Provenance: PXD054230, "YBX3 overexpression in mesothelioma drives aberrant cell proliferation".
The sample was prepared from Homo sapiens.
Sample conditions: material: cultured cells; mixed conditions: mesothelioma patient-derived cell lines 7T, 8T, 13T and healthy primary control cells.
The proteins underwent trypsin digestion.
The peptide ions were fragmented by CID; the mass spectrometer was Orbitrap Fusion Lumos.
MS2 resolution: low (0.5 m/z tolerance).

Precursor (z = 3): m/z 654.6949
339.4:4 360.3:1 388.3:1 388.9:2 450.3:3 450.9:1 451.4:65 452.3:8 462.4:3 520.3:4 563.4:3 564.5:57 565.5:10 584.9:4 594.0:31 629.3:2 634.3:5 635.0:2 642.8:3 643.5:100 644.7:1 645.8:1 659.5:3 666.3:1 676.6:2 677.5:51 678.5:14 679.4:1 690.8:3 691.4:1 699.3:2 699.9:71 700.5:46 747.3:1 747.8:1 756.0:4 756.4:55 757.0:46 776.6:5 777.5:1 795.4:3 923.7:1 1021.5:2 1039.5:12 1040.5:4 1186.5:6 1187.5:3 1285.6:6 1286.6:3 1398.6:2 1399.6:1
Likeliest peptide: (+304.21)-TEMEN(+0.98)EFVLIK(+304.21)
Conf.: 0.95
Modifications: a TMTpro tag on the N-terminus, deamidation on N5 and a TMTpro tag on K11 | Formula: C76[13C]14H146N14[15N]4O27S | Calculated mass: 1961.0677 Da | Intensity explained: 80% | Cleavages seen: 7 of 10 | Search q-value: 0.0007 | Protein match: Keratin, type II cytoskeletal 8 (KRT8, P05787) | Residues: 187-197 | Protein's organism: Homo sapiens | Stretches of unproven order: T1-M3, N5-E6
Peak assignments: b8(2+) = 643.5, b9(2+) = 699.9, y1 = 451.4, y2 = 564.5, b10(2+) = 756.4, y3 = 677.5, b7(2+) = 594.0, y3 isotope = 678.5, b6 = 1039.5, y2 isotope = 565.5, y1 isotope = 452.3, b8 = 1285.6, b7 = 1186.5, b8-H2O(2+) = 634.3, y4 = 776.6, b6(2+) = 520.3, b6 isotope = 1040.5, y3(2+) = 339.4, y5(2+) = 462.4, y3-H2O = 659.5, b9-H2O(2+) = 690.8, b7 isotope = 1187.5, b4 = 795.4, b8 isotope = 1286.6, y4(2+) = 388.9, b3 = 666.3, y4 isotope = 777.5, y5 = 923.7